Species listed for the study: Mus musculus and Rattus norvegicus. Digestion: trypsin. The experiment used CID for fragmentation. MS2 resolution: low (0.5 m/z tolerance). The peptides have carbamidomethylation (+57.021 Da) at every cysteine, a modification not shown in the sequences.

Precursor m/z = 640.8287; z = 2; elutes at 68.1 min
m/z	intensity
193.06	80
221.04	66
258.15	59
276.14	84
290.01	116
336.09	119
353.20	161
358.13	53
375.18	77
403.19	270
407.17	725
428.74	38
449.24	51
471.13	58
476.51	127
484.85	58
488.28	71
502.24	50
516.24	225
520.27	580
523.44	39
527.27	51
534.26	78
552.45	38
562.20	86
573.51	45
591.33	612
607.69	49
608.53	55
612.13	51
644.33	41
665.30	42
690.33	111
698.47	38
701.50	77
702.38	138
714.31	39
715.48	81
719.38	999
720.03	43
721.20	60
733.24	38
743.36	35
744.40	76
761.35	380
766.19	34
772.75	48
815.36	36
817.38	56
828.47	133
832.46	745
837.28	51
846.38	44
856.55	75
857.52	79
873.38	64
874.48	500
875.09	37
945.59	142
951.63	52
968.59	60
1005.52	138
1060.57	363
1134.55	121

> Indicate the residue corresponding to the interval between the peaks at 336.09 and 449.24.
Measured gap 113.15 versus residue mass 113.08: a match to leucine or isoleucine (L/I).

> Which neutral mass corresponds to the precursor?
1279.643 Da, obtained as 2 × (m/z − 1.00728).

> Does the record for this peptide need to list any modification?
Yes. Modification(s): formylation on S3.

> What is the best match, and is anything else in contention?
  GYS[Formyl]ILQAIMEK	0.90

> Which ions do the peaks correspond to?
y(2) +EK 276.14 | y(3) +M 407.17 | y(4) +I 520.27 | y(5) +A 591.33 | y(6) +Q 719.38 | y(7) +L 832.46 | y(8) +I 945.59 | y(9) +S[Formyl] 1060.57 | b(2) +GY 221.04 | b(3) +S[Formyl] 336.09 | b(4) +I 449.24 | b(5) +L 562.20 | b(6) +Q 690.33 | b(7) +A 761.35 | b(8) +I 874.48 | b(9) +M 1005.52 | b(10) +E 1134.55 | y(2)-H2O 258.15 | y(4)-H2O 502.24 | y(6)-NH3 702.38 | y(7)-NH3 815.36 | b(7)-H2O 743.36 | b(7)-NH3 744.40 | b(8)-H2O 856.55 | b(8)-NH3 857.52 | a(2) 193.06 | a(5) 534.26

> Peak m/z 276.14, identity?
The ion at m/z 276.14 is y(2), corresponding to the last 2 residues (EK), charge 1+.

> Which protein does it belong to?
Glutamate receptor 4 (Gria4, Q9Z2W8, Mus musculus), residues 163 to 173; number of other genes with the same peptide: 2.

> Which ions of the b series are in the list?
b2, b3, b4, b5, b6, b7, b8, b9 and b10.